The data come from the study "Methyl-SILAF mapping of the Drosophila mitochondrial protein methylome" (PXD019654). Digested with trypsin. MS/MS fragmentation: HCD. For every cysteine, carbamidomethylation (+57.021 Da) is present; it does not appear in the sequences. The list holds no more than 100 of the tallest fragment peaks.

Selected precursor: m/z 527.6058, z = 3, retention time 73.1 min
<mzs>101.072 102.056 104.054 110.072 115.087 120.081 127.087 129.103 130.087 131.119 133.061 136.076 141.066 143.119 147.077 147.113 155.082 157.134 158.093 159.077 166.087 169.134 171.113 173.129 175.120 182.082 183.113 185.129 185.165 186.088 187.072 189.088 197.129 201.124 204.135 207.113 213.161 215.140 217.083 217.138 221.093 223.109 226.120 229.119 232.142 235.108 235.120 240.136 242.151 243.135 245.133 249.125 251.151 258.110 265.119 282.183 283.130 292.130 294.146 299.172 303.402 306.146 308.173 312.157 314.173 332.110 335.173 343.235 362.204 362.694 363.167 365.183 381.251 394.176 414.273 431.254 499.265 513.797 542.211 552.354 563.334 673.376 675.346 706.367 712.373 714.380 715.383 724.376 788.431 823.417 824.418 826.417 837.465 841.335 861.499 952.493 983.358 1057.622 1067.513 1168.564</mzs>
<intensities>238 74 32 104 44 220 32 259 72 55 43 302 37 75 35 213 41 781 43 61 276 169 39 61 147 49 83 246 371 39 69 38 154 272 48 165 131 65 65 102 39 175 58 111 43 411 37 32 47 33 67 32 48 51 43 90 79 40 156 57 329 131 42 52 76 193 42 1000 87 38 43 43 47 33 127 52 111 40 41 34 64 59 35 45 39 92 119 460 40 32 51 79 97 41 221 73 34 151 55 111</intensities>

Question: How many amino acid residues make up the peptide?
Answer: It contains 15 residues.

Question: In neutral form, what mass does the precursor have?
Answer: With 1.00728 as the proton mass, (m/z − 1.00728) × 3 = 1579.796 Da.

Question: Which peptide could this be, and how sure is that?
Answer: AIEVTDDLPQHGTGK
Posterior probability: 0.99

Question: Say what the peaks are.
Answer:
y1 147.113
y2 204.135
y4 362.204
y5 499.265
y7 724.376
y7^2 362.694
y8 837.465
y9 952.493
y10 1067.513
y11 1168.564
b2 185.129
b3 314.173
y1-H2O 129.103
y1-NH3 130.087
y7-H2O 706.367
a2 157.134
int(TDD) 332.110
Imm-Q 101.072
Imm-E 102.056
Imm-H 110.072

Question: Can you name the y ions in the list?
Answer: y1, y2, y4, y5, y7, y8, y9, y10 and y11.

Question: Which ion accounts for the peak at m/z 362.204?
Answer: Peak at m/z 362.204, assigned y4: the last 4 residues (GTGK), charge 1+.

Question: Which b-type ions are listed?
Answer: b2 and b3.